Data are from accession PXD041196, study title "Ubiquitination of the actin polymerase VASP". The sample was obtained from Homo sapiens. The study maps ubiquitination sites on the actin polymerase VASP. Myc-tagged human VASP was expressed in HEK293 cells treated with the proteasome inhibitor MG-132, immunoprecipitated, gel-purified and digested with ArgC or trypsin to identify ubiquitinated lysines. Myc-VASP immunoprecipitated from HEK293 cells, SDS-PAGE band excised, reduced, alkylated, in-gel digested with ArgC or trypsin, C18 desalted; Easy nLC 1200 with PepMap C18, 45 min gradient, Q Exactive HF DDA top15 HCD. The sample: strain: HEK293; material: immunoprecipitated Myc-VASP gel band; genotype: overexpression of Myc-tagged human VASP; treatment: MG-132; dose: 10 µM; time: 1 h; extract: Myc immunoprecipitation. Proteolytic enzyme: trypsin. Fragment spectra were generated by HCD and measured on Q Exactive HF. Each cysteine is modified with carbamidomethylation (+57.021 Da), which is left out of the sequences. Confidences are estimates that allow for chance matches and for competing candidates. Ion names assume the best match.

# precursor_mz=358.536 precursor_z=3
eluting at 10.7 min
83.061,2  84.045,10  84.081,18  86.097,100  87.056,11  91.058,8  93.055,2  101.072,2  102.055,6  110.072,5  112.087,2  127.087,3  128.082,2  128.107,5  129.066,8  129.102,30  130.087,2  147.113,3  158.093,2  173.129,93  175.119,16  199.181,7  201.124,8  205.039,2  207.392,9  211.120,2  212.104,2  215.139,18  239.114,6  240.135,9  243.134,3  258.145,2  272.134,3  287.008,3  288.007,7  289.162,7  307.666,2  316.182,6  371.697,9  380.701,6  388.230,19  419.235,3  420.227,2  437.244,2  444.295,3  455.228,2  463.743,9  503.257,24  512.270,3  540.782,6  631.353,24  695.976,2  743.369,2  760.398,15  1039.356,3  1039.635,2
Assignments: 175.119 [y1]; 289.162 [y2]; 388.230 [y3]; 503.257 [y4]; 631.353 [y5]; 316.182 [y5 2+]; 760.398 [y6]; 380.701 [y6 2+]; 437.244 [y7 2+]; 201.124 [b2]; 158.093 [y1-NH3]; 272.134 [y2-NH3]; 307.666 [y5-NH3 2+]; 743.369 [y6-NH3]; 371.697 [y6-H2O 2+]; 173.129 [a2]; 215.139 [IE-CO internal]; 240.135 [EK-H2O internal]; 243.134 [IE internal]; 258.145 [EK internal]; 84.045 [Imm-E-H2O]; 84.081 [Imm-K-NH3]; 86.097 [Imm-L/I]; 87.056 [Imm-N]; 102.055 [Imm-E]; 112.087 [Imm-R-NH3]
Assignment: SLIEKDVNR (99%)
Modified residues: none
Chemical formula: C45H80N14O16
Theoretical neutral mass: 1072.5877 Da
Matched intensity: 74%
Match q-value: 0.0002
Protein: TBC1 domain family member 15 (TBC1D15, Q8TC07)
Measured neutral mass: 1072.586 Da